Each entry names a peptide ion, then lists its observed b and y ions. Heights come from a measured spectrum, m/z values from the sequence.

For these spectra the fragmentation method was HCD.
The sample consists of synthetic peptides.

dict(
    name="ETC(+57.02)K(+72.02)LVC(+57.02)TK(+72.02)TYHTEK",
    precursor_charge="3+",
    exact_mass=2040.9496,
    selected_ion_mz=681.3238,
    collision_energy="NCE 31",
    ions=[(147.113,45,"y1"),(231.098,100,"b2"),(276.155,32,"y2"),(377.203,67,"y3"),(391.128,1,"b3"),(482.217,2,"b7++"),(514.262,34,"y4"),(677.325,10,"y5"),(778.373,30,"y6"),(906.437,8,"y13++"),(978.489,27,"y7"),(1079.537,31,"y8"),(1528.702,3,"b11")]
)

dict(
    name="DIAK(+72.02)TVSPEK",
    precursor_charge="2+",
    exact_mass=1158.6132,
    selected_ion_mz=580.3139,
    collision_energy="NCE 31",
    ions=[(147.113,62,"y1"),(229.118,100,"b2"),(276.155,16,"y2"),(300.155,22,"b3"),(373.208,100,"y3"),(394.213,8,"b7++"),(430.740,4,"y7++"),(460.240,57,"y4"),(466.258,21,"y8++"),(500.271,11,"b4"),(559.309,33,"y5"),(601.319,12,"b5"),(660.356,90,"y6"),(700.388,8,"b6"),(787.420,32,"b7"),(860.472,85,"y7"),(931.509,82,"y8")]
)

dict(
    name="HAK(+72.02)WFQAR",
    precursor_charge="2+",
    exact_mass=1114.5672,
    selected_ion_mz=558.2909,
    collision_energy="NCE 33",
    ions=[(175.119,22,"y1"),(209.103,64,"b2"),(246.156,5,"y2"),(371.687,1,"b5++"),(374.215,6,"y3"),(409.219,12,"b3"),(521.283,19,"y4"),(595.299,5,"b4"),(707.362,45,"y5"),(742.367,4,"b5"),(870.426,4,"b6"),(907.478,92,"y6"),(941.463,1,"b7"),(978.516,100,"y7")]
)

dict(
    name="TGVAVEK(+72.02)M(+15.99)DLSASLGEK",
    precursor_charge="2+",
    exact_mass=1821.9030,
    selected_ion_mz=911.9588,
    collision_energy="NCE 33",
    ions=[(147.113,61,"y1"),(159.076,5,"b2"),(258.145,6,"b3"),(333.177,100,"y3"),(446.261,29,"y4"),(1377.657,34,"b13"),(1490.741,10,"b14"),(1676.805,6,"b16")]
)

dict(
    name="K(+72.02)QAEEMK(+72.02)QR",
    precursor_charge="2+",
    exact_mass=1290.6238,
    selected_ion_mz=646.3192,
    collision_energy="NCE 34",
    ions=[(175.119,15,"y1"),(303.178,6,"y2"),(329.182,27,"b2"),(400.219,9,"b3"),(503.294,9,"y3"),(529.262,2,"b4"),(634.334,15,"y4"),(763.377,19,"y5"),(892.419,27,"y6"),(963.456,100,"y7"),(1091.515,18,"y8")]
)

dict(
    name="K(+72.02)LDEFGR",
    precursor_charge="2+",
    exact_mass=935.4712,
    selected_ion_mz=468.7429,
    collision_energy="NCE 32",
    ions=[(175.119,7,"y1"),(232.140,8,"y2"),(314.207,10,"b2"),(353.176,1,"b5++"),(368.685,1,"y6++"),(379.209,16,"y3"),(429.234,8,"b3"),(508.251,22,"y4"),(558.277,2,"b4"),(623.278,100,"y5"),(705.345,1,"b5"),(736.362,42,"y6")]
)

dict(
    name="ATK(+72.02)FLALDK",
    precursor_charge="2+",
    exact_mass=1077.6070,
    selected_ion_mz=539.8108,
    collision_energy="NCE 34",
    ions=[(147.113,21,"y1"),(173.092,15,"b2"),(262.140,42,"y2"),(373.208,11,"b3"),(375.224,29,"y3"),(446.261,52,"y4"),(453.768,14,"y7++"),(504.292,8,"y8++"),(520.277,3,"b4"),(559.345,45,"y5"),(706.413,100,"y6"),(906.529,51,"y7"),(1007.577,6,"y8")]
)

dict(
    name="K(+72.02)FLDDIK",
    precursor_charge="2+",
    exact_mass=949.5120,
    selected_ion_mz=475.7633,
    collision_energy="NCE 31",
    ions=[(147.113,69,"y1"),(260.197,100,"y2"),(346.169,2,"b5++"),(348.192,38,"b2"),(375.224,14,"y3"),(375.705,1,"y6++"),(402.711,1,"b6++"),(461.276,18,"b3"),(490.251,18,"y4"),(576.303,18,"b4"),(603.335,69,"y5"),(691.330,23,"b5"),(750.403,47,"y6"),(804.414,4,"b6")]
)

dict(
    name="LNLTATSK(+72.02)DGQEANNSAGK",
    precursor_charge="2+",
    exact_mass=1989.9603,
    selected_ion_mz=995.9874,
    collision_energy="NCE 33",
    ions=[(147.113,14,"y1"),(204.134,6,"y2"),(228.134,100,"b2"),(341.218,40,"b3"),(442.266,10,"b4"),(513.303,9,"b5"),(975.449,5,"y10"),(1650.757,12,"y16")]
)

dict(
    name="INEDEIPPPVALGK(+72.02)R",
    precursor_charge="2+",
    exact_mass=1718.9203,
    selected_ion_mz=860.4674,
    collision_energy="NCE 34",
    ions=[(175.119,21,"y1"),(228.134,7,"b2"),(357.177,3,"b3"),(455.279,7,"y8++"),(503.806,4,"y9++"),(601.246,4,"b5"),(909.552,6,"y8"),(1006.604,100,"y9"),(1119.688,4,"y10")]
)

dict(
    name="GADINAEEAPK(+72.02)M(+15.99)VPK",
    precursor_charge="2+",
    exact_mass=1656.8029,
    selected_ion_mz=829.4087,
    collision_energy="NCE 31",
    ions=[(129.066,14,"b2"),(147.113,20,"y1"),(244.093,54,"b3"),(244.166,100,"y2"),(343.234,17,"y3"),(357.177,8,"b4"),(490.269,8,"y4"),(494.263,7,"y8++"),(542.257,16,"b6"),(594.302,1,"y10++"),(671.299,6,"b7"),(707.866,5,"y12++"),(765.379,8,"y13++"),(787.438,65,"y6"),(858.475,10,"y7"),(871.379,3,"b9"),(968.432,3,"b10"),(987.518,14,"y8"),(1116.561,21,"y9"),(1187.598,9,"y10"),(1301.641,11,"y11"),(1414.652,2,"b13")]
)

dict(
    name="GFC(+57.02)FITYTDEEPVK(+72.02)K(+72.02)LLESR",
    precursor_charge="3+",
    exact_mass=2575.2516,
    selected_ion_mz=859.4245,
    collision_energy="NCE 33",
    ions=[(175.119,100,"y1"),(205.097,17,"b2"),(262.151,53,"y2"),(365.128,18,"b3"),(391.194,39,"y3"),(504.278,44,"y4"),(512.196,17,"b4"),(607.361,26,"y9++"),(617.362,43,"y5"),(625.280,50,"b5"),(817.478,56,"y6"),(1017.594,53,"y7"),(1116.662,14,"y8"),(1213.715,62,"y9")]
)

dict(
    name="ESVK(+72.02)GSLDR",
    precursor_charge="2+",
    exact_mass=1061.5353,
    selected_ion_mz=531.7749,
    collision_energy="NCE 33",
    ions=[(175.119,18,"y1"),(217.082,5,"b2"),(290.146,5,"y2"),(316.150,1,"b3"),(374.203,16,"y6++"),(403.230,4,"y3"),(423.738,7,"y7++"),(467.254,1,"y8++"),(490.262,11,"y4"),(516.266,1,"b4"),(547.283,100,"y5"),(573.288,1,"b5"),(747.400,50,"y6"),(846.468,13,"y7"),(888.431,1,"b8"),(933.500,2,"y8")]
)

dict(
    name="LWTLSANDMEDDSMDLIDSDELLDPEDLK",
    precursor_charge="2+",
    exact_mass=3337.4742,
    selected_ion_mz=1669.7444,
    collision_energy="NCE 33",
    ions=[(260.197,15,"y2"),(300.171,15,"b2"),(375.224,10,"y3"),(401.218,18,"b3"),(504.266,6,"y4"),(601.319,100,"y5"),(716.346,18,"y6"),(1388.643,9,"y12")]
)